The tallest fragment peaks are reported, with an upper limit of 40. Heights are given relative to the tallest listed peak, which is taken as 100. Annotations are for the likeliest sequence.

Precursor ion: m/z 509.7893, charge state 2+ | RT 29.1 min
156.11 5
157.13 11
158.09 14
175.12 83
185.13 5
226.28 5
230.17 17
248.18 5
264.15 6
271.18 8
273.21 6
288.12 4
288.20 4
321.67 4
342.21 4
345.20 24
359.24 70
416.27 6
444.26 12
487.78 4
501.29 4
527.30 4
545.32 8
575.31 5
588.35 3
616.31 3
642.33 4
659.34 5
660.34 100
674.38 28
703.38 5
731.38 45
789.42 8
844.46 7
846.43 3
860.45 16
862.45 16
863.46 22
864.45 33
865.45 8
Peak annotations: 157.13 = int(AI-CO); 158.09 = y(1)-NH3; 175.12 = y(1); 185.13 = int(AI); 230.17 = whole tag; 271.18 = y(2)-NH3; 288.12 = int(TDA); 288.20 = y(2); 342.21 = y(3)-NH3; 345.20 = b(1); 359.24 = y(3); 416.27 = a(2); 444.26 = b(2); 527.30 = b(3)-H2O; 545.32 = b(3); 575.31 = y(5); 642.33 = b(4)-H2O; 660.34 = b(4); 674.38 = y(6); 703.38 = a(5); 731.38 = b(5); 844.46 = b(6)
Ranking: {"[TMT6plex]-DVTDAIR": "firm, 99%"}
Molecular formula: C40[13C]4H76N11[15N]O15
Calculated mass: 1017.5658 Da
Precursor mass error: -1.7 ppm
Bond coverage: 6 of 6
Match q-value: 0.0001
Measured neutral mass: 1017.564 Da
Residues whose order the peaks leave open: none

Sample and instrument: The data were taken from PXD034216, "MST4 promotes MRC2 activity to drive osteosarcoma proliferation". Organism: Homo sapiens. Sample details: strain: SaOS-2; material: osteosarcoma cells; tmt mix: MST4 overexpression and empty vector control, three replicates each. Digestion enzyme: trypsin. Run on Orbitrap Fusion, fragmented with HCD.